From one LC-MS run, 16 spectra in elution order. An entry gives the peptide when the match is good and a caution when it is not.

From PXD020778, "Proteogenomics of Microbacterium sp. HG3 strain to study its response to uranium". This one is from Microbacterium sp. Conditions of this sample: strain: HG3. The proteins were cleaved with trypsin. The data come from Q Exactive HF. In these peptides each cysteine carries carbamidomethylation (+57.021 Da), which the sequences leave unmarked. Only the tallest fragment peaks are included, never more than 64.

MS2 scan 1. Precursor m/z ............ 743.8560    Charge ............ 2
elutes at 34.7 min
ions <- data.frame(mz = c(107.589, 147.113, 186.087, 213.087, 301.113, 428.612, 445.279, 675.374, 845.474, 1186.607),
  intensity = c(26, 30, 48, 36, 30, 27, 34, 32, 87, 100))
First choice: ANDPDEGLTQ[Deamidated]ANIK
Confidence in the match: 0.85
Runners-up: none
Calculated mass: 1485.6947 Da
Bonds covered: 6 of 13
Precursor neutral mass: 1485.697 Da
What each peak is:
m/z 147.11: y1
m/z 445.28: y4
m/z 675.37: y6
m/z 845.47: y8
m/z 1186.61: y11
m/z 186.09: b2
m/z 301.11: b3
m/z 213.09: internal DP

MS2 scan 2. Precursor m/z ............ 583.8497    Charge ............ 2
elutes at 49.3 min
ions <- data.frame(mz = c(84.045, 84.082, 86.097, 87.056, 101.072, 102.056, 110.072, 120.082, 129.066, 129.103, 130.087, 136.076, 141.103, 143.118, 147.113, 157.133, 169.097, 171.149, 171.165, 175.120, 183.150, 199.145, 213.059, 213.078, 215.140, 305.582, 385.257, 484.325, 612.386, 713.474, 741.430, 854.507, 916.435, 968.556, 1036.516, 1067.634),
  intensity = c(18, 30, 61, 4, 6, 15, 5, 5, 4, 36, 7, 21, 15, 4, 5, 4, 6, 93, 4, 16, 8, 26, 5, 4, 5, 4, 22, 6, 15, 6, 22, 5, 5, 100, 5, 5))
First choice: VVGGLQ[Deamidated]QVPLR
Confidence in the match: 0.98
Runners-up: none
Calculated mass: 1165.6819 Da
Bonds covered: 8 of 10
Precursor neutral mass: 1165.685 Da
What each peak is:
m/z 175.12: y1
m/z 385.26: y3
m/z 484.33: y4
m/z 612.39: y5
m/z 741.43: y6
m/z 854.51: y7
m/z 968.56: y9
m/z 1067.63: y10
m/z 199.15: b2
m/z 171.15: a2
m/z 84.05: imm. Q-NH3
m/z 86.10: imm. L/I
m/z 101.07: imm. Q

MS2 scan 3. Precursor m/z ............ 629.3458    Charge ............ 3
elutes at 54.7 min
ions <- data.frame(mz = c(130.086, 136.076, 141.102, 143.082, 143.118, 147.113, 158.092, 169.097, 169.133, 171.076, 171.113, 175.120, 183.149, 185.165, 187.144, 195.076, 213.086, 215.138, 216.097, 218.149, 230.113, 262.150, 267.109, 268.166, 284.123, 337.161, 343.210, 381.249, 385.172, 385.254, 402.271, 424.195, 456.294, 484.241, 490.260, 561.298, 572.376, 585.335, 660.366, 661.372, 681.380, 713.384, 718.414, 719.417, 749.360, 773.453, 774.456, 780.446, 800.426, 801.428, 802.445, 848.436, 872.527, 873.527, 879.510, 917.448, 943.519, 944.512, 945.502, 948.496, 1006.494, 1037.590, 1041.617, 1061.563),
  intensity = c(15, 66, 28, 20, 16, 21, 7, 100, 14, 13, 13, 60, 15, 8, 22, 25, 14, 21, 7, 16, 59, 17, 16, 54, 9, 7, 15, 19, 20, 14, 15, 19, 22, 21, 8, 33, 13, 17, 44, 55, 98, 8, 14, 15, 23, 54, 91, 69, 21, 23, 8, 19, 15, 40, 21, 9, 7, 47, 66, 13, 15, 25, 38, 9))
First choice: AAGHSPDLVSAVVGQAHLR picked at isotope +1
Confidence in the match: 0.99
Runners-up: none
Calculated mass: 1883.9966 Da
Bonds covered: 9 of 18
Precursor neutral mass: 1885.016 Da (M+1 peak)
What each peak is:
m/z 175.12: y1
m/z 681.38: y6
m/z 780.45: y7
m/z 879.51: y8
m/z 1037.59: y10
m/z 143.08: b2
m/z 337.16: b4
m/z 424.20: b5
m/z 749.36: b8
m/z 848.44: b9
m/z 1006.49: b11
m/z 158.09: y1-NH3
m/z 917.45: b10-H2O

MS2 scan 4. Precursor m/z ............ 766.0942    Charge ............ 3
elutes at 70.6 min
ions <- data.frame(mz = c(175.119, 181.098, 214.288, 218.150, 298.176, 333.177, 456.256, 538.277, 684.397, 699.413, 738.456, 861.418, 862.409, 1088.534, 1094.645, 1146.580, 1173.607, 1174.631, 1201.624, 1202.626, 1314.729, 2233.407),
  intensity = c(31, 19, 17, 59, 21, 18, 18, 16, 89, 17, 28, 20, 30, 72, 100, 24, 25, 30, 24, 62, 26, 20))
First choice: RALDEFEVAGLPTVIPFHRK picked at isotope +1
Confidence in the match: 0.70
Runners-up: RALDEFEVAGLPTVLPFHRK picked at isotope +1 (prob. 0.15)
Precursor neutral mass: 2295.261 Da (M+1 peak)
What each peak is, taking the likeliest candidate:
m/z 684.40: y5
m/z 1094.65: y9
m/z 456.26: b4
m/z 861.42: b7
m/z 1088.53: b10
m/z 1201.62: b11
m/z 298.18: internal PTV
m/z 1202.63: b11 M+1

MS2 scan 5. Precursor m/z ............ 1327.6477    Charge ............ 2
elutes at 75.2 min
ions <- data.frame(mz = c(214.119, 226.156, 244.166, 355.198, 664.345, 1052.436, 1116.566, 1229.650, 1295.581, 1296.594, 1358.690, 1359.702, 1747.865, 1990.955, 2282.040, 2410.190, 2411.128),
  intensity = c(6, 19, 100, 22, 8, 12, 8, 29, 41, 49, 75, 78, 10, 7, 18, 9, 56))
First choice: GIGFEVEREVLEPGAYNEQYEPK picked at isotope +1
Confidence in the match: 0.60
Runners-up: none
Precursor neutral mass: 2653.281 Da (M+1 peak)
What each peak is:
m/z 244.17: y2
m/z 1295.58: y11
m/z 1116.57: b10
m/z 1229.65: b11
m/z 1358.69: b12
m/z 226.16: y2-H2O
m/z 355.20: y3-H2O
m/z 1296.59: y11 M+1
m/z 1359.70: b12 M+1

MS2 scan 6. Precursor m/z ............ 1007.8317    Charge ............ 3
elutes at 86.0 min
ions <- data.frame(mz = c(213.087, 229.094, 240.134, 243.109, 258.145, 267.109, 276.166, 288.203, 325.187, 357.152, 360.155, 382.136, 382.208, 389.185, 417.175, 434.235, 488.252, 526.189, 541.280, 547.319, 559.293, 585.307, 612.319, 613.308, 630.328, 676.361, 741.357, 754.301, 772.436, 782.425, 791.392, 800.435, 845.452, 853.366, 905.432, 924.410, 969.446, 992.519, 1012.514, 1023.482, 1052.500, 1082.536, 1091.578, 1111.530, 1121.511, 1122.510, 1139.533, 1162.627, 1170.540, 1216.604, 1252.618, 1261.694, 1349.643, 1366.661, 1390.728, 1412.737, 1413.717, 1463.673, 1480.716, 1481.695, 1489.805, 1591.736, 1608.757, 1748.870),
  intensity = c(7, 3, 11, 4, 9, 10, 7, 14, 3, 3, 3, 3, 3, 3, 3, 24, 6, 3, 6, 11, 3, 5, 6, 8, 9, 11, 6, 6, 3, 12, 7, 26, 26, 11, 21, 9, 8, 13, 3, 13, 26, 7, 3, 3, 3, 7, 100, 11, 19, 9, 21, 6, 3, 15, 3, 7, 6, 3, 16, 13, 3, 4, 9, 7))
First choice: EKMVAAGLPDFGPVQNNISFNDEIGTTR picked at isotope +1
Confidence in the match: 0.95
Runners-up: none
Calculated mass: 3019.4709 Da
Bonds covered: 20 of 27
Precursor neutral mass: 3020.473 Da (M+1 peak)
What each peak is:
m/z 276.17: y2
m/z 434.24: y4
m/z 547.32: y5
m/z 676.36: y6
m/z 791.39: y7
m/z 905.43: y8
m/z 1052.50: y9
m/z 1139.53: y10
m/z 1252.62: y11
m/z 1366.66: y12
m/z 1480.72: y13
m/z 1608.76: y14
m/z 258.15: b2
m/z 389.19: b3
m/z 488.25: b4
m/z 559.29: b5
m/z 630.33: b6
m/z 800.44: b8
m/z 1012.51: b10
m/z 1216.60: b12
m/z 1412.74: b14
m/z 1121.51: y10-H2O
m/z 1122.51: y10-NH3
m/z 1349.64: y12-NH3
m/z 1463.67: y13-NH3
m/z 1591.74: y14-NH3
m/z 240.13: b2-H2O
m/z 541.28: b5-H2O
m/z 612.32: b6-H2O
m/z 613.31: b6-NH3
m/z 782.43: b8-H2O
m/z 772.44: a8
m/z 213.09: internal PD
m/z 229.09: internal NN
m/z 243.11: internal QN
m/z 325.19: internal PVQ
m/z 357.15: internal QNN
m/z 360.16: internal PDF
m/z 382.21: internal GPVQ
m/z 417.18: internal PDFG

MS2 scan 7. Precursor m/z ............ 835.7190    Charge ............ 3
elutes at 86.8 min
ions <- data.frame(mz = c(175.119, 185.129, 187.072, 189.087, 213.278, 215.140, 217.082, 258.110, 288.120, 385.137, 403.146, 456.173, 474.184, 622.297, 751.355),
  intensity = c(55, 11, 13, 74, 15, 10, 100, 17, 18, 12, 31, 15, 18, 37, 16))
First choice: SEADAVLADLADYNRYDCVSTR picked at isotope +1
Confidence in the match: 0.85
Runners-up: none
Calculated mass: 2503.1285 Da
Bonds covered: 6 of 21
Precursor neutral mass: 2504.135 Da (M+1 peak)
What each peak is:
m/z 175.12: y1
m/z 622.30: y5
m/z 217.08: b2
m/z 288.12: b3
m/z 403.15: b4
m/z 474.18: b5
m/z 385.14: b4-H2O
m/z 456.17: b5-H2O
m/z 189.09: a2
m/z 185.13: internal LA
m/z 187.07: internal AD
m/z 258.11: internal ADA

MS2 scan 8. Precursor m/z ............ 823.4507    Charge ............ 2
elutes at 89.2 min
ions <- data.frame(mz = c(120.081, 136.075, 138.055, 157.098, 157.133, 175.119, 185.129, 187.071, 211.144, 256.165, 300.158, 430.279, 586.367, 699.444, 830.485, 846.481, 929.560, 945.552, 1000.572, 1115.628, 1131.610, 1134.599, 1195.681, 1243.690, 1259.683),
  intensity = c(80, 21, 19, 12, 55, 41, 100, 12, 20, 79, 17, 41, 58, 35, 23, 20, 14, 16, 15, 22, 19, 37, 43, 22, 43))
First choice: ALAMGADAVM[Oxidation]LGVALAR
Confidence in the match: 0.80
Runners-up: ALAM[Oxidation]GADAVMLGVALAR (prob. 0.10)
Precursor neutral mass: 1644.887 Da
What each peak is, taking the likeliest candidate:
m/z 175.12: y1
m/z 430.28: y4
m/z 586.37: y6
m/z 699.44: y7
m/z 846.48: y8
m/z 945.55: y9
m/z 1131.61: y11
m/z 1259.68: y13
m/z 185.13: b2
m/z 256.17: b3
m/z 1195.68: y13-CH4SO
m/z 157.13: a2
m/z 157.10: internal GV
m/z 187.07: internal AD

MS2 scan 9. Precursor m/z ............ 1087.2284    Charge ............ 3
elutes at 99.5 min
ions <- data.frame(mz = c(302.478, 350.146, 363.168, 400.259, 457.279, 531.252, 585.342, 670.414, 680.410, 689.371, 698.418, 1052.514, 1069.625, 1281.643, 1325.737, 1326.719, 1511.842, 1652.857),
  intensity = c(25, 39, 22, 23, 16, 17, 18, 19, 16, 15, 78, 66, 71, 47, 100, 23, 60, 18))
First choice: KATVGQLPVVYTGPVDRYFDYAEGALSWR picked at isotope +1
Confidence in the match: 0.60
Runners-up: none
Precursor neutral mass: 3258.663 Da (M+1 peak)
What each peak is:
m/z 689.37: y6
m/z 1052.51: y9
m/z 400.26: b4
m/z 457.28: b5
m/z 585.34: b6
m/z 698.42: b7
m/z 680.41: b7-H2O

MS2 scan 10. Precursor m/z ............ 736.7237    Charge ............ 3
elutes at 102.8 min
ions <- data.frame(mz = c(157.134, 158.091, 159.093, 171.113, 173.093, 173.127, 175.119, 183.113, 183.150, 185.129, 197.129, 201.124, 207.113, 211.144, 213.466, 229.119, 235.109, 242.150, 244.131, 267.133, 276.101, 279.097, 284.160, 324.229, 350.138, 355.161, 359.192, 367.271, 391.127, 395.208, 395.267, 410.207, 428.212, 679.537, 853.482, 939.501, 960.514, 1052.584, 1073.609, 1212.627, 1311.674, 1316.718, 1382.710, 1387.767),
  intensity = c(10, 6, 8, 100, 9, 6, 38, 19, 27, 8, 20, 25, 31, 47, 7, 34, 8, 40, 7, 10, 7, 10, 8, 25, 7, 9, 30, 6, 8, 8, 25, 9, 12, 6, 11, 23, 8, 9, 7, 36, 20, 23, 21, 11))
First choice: LDSDAPLLAVCLSHQILADR picked at isotope +1
Confidence in the match: 0.90
Runners-up: none
Calculated mass: 2206.1416 Da
Bonds covered: 8 of 19
Precursor neutral mass: 2207.149 Da (M+1 peak)
What each peak is:
m/z 175.12: y1
m/z 939.50: y8
m/z 1052.58: y9
m/z 1212.63: y10
m/z 1311.67: y11
m/z 1382.71: y12
m/z 853.48: y15 2+
m/z 229.12: b2
m/z 158.09: y1-NH3
m/z 201.12: a2
m/z 324.23: internal PLL
m/z 395.27: internal APLL

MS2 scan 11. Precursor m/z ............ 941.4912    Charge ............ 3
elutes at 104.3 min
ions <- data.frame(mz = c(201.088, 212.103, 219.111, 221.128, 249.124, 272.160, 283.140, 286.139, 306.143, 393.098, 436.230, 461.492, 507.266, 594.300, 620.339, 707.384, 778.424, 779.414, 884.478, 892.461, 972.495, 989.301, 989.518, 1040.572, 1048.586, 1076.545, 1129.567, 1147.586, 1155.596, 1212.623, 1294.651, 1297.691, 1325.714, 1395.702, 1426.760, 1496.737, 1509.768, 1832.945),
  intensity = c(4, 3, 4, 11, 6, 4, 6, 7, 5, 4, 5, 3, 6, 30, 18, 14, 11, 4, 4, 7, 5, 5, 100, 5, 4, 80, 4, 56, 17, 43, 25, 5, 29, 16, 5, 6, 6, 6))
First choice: ASDGLIRIDVDGITTFASPNALSAFNR picked at isotope +1
Confidence in the match: 0.80
Runners-up: ASDGLIRLDVDGITTFASPNALSAFNR picked at isotope +1 (prob. 0.15)
Precursor neutral mass: 2821.452 Da (M+1 peak)
What each peak is, taking the likeliest candidate:
m/z 436.23: y3
m/z 507.27: y4
m/z 594.30: y5
m/z 707.38: y6
m/z 778.42: y7
m/z 892.46: y8
m/z 989.52: y9
m/z 1076.55: y10
m/z 1147.59: y11
m/z 1294.65: y12
m/z 1395.70: y13
m/z 1496.74: y14
m/z 1040.57: b10
m/z 1155.60: b11
m/z 1212.62: b12
m/z 1325.71: b13
m/z 1426.76: b14
m/z 1832.95: b18
m/z 972.50: y9-NH3
m/z 1129.57: y11-H2O
m/z 1509.77: b15-H2O
m/z 212.10: internal PN
m/z 219.11: internal FA
m/z 221.13: internal TF-CO
m/z 249.12: internal TF
m/z 272.16: internal GIT
m/z 283.14: internal PNA
m/z 286.14: internal DGL
m/z 306.14: internal FAS

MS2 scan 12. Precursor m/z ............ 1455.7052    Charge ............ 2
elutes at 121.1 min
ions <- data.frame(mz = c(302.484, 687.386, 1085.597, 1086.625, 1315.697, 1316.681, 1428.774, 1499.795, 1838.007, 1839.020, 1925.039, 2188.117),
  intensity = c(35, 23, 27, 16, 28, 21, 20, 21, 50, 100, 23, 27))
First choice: TDYDDIDFSPIQALTEGEVITQSPVR picked at isotope +1
Confidence in the match: 0.90
Runners-up: none
Calculated mass: 2908.3978 Da
Bonds covered: 6 of 25
Precursor neutral mass: 2909.396 Da (M+1 peak)
What each peak is:
m/z 687.39: y6
m/z 1085.60: y10
m/z 1315.70: y12
m/z 1428.77: y13
m/z 1838.01: y17
m/z 1925.04: y18
m/z 1839.02: y17 M+1

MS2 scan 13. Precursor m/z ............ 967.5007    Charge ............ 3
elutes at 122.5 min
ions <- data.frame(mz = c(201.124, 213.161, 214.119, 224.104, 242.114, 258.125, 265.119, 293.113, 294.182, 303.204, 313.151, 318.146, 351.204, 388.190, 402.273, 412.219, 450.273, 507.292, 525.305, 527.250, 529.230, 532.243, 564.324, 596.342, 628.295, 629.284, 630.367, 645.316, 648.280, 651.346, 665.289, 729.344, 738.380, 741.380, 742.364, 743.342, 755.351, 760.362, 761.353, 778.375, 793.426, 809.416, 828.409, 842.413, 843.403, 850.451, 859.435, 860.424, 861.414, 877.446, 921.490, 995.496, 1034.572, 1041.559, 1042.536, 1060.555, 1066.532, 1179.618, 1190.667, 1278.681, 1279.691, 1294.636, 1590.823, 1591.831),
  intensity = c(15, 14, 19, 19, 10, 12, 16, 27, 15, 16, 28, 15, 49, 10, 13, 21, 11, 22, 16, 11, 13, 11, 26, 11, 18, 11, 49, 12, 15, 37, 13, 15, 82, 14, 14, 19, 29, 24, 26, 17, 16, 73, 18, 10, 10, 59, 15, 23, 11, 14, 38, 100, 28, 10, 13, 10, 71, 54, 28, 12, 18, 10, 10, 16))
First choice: STFNNTIVSITDPSGAVISWASSGGVGFK picked at isotope +1
Confidence in the match: 0.90
Runners-up: none
Calculated mass: 2898.4400 Da
Bonds covered: 11 of 28
Precursor neutral mass: 2899.480 Da (M+1 peak)
What each peak is:
m/z 294.18: y2
m/z 351.20: y3
m/z 450.27: y4
m/z 507.29: y5
m/z 651.35: y7
m/z 738.38: y8
m/z 809.42: y9
m/z 995.50: y10
m/z 665.29: b6
m/z 778.38: b7
m/z 877.45: b8
m/z 318.15: b3-H2O
m/z 760.36: b7-H2O
m/z 761.35: b7-NH3
m/z 859.44: b8-H2O
m/z 860.42: b8-NH3
m/z 214.12: internal GGV
m/z 224.10: internal PSG-H2O
m/z 242.11: internal PSG
m/z 313.15: internal PSGA
m/z 412.22: internal PSGAV
m/z 525.31: internal PSGAVI

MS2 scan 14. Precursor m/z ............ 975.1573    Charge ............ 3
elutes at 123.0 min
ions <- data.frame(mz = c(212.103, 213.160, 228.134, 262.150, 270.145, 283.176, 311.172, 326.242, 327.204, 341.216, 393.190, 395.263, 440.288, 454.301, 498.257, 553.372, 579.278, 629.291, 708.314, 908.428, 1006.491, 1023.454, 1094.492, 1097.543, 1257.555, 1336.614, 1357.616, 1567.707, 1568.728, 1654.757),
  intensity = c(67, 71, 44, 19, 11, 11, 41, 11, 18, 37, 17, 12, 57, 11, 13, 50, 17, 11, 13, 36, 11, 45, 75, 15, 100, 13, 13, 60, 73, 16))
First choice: VIINLPATVEM[Oxidation]ASPNVYADSIEWMSR picked at isotope +1
Confidence in the match: 0.98
Runners-up: none
Calculated mass: 2921.4303 Da
Bonds covered: 14 of 25
Precursor neutral mass: 2922.450 Da (M+1 peak)
What each peak is:
m/z 262.15: y2
m/z 393.19: y3
m/z 579.28: y4
m/z 708.31: y5
m/z 908.43: y7
m/z 1023.45: y8
m/z 1094.49: y9
m/z 1257.56: y10
m/z 629.29: y10 2+
m/z 1567.71: y13
m/z 1654.76: y14
m/z 213.16: b2
m/z 326.24: b3
m/z 440.29: b4
m/z 553.37: b5
m/z 212.10: internal PN
m/z 228.13: internal IN
m/z 270.15: internal PAT
m/z 311.17: internal PNV
m/z 341.22: internal IIN
m/z 454.30: internal IINL
m/z 498.26: internal PATVE

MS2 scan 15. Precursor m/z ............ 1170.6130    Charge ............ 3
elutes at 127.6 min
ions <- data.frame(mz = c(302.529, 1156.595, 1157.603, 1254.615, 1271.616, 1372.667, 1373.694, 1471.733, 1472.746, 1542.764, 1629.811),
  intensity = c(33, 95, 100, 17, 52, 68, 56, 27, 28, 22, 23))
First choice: LRLNQPLAALETVEQAMSAVTDPATDEVVQAAR picked at isotope +2
Confidence in the match: 0.55
Runners-up: none
Precursor neutral mass: 3508.817 Da (M+2 peak)
What each peak is:
m/z 1156.60: y11
m/z 1271.62: y12
m/z 1372.67: y13
m/z 1471.73: y14
m/z 1542.76: y15
m/z 1629.81: y16
m/z 1157.60: y11 M+1
m/z 1472.75: y14 M+1

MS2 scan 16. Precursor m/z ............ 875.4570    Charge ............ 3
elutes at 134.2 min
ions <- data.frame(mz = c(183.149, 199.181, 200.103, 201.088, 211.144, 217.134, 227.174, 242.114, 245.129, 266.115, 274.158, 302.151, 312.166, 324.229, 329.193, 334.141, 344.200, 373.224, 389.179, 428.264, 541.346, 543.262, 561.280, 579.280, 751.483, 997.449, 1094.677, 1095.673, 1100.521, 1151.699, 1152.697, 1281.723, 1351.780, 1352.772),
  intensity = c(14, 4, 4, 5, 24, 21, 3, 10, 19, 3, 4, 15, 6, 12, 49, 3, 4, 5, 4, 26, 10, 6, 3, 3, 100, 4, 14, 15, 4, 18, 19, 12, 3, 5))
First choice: TSAFTAFAEAM[Oxidation]QAEGPFVPLIVPGR picked at isotope +1
Confidence in the match: 0.90
Runners-up: none
Calculated mass: 2622.3152 Da
Bonds covered: 8 of 24
Precursor neutral mass: 2623.349 Da (M+1 peak)
What each peak is:
m/z 329.19: y3
m/z 428.26: y4
m/z 541.35: y5
m/z 751.48: y7
m/z 1094.68: y10
m/z 1151.70: y11
m/z 1351.78: y13
m/z 579.28: b6
m/z 312.17: y3-NH3
m/z 242.11: b3-H2O
m/z 183.15: internal PL-CO
m/z 199.18: internal LI-CO
m/z 200.10: internal QA
m/z 201.09: internal AE
m/z 211.14: internal PL
m/z 217.13: internal PF-CO
m/z 227.17: internal LI
m/z 245.13: internal PF
m/z 302.15: internal GPF
m/z 324.23: internal PLI
m/z 344.20: internal PFV
m/z 1095.67: y10 M+1
m/z 1152.70: y11 M+1
m/z 1352.77: y13 M+1